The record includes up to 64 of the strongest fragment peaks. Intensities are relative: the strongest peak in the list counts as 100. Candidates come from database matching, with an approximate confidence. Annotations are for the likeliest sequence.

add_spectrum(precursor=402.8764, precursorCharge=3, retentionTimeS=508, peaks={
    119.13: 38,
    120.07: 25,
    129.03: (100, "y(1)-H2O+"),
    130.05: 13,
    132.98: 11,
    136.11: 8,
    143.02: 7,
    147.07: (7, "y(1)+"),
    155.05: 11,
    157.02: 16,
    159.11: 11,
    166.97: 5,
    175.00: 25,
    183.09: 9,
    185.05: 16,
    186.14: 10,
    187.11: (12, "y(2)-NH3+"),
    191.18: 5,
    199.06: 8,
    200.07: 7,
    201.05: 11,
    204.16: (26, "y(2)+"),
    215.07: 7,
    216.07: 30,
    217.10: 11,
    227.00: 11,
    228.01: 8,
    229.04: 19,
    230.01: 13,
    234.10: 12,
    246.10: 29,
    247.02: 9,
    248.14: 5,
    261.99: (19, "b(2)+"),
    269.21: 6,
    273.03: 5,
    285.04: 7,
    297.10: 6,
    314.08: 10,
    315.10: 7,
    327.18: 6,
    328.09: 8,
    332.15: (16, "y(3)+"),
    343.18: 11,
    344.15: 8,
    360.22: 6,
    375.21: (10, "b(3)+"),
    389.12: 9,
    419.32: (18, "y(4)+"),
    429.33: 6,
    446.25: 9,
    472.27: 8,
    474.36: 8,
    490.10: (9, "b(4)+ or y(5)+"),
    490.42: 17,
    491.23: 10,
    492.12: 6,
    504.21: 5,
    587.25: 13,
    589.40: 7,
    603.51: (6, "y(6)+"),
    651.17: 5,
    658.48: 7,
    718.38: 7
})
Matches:
  TC[+57.0215]LDNLASKGK (confidence 99%)
Mods: carbamidomethylation on C2 | Theoretical neutral mass: 1205.6074 Da | Explained intensity: 27% | Bonds covered: 7 of 10 | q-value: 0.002 | Source protein: Ras GTPase-activating-like protein IQGAP1 (IQGAP1, P46940) | Taxon: Homo sapiens | Neutral mass: 1205.607 Da | Order not shown by the fragments: T1-C2, D4-N5, L6-A7

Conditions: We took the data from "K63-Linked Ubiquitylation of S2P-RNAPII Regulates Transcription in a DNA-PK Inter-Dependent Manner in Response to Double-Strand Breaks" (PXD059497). Derived from Homo sapiens. The digesting enzyme was trypsin. For these measurements the instrument was Orbitrap Fusion Lumos and fragmentation was done by HCD. The fragment scans are low resolution (about ±0.5 m/z).